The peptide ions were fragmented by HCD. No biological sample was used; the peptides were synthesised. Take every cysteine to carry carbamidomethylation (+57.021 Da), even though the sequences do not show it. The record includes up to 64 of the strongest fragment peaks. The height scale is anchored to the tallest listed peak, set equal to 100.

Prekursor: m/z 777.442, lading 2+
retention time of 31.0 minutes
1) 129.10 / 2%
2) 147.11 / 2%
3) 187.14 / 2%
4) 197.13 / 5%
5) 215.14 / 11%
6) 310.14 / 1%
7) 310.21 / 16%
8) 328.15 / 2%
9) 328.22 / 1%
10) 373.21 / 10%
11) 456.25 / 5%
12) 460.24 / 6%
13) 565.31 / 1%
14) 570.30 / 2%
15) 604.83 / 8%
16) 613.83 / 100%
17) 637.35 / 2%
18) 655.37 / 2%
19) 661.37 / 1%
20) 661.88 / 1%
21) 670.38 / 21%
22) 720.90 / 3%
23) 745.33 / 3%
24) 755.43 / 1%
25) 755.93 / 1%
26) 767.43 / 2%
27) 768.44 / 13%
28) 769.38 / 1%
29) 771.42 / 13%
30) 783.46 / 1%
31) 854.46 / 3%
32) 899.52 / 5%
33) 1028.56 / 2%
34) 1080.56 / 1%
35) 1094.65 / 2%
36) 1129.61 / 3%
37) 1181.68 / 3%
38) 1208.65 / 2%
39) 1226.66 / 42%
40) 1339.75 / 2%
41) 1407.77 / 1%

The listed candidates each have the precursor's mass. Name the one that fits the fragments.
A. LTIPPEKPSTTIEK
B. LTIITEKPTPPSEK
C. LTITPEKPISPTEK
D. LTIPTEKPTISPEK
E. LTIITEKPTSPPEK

D = LTIPTEKPTISPEK.

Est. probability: 0.99
Peak identities: y1-H2O (129.10), y1 (147.11), a2 (187.14), b2-H2O (197.13), b2 (215.14), internal PTE-H2O (310.14), b3-H2O (310.21), internal PTE (328.15), b3 (328.22), y3 (373.21), internal PTEK (456.25), y4 (460.24), y10²⁺ (565.31), y11-H2O²⁺ (604.83), y11²⁺ (613.83), b6-H2O (637.35), b6 (655.37), y12-H2O²⁺ (661.37), y12-H2O²⁺+i (661.88), y12²⁺ (670.38), y13²⁺ (720.90), p-H2O²⁺ (768.44), y7 (771.42), b7 (783.46), y8 (899.52), y9 (1028.56), b10 (1094.65), y10 (1129.61), b11 (1181.68), y11-H2O (1208.65), y11 (1226.66), y12 (1339.75), b13 (1407.77)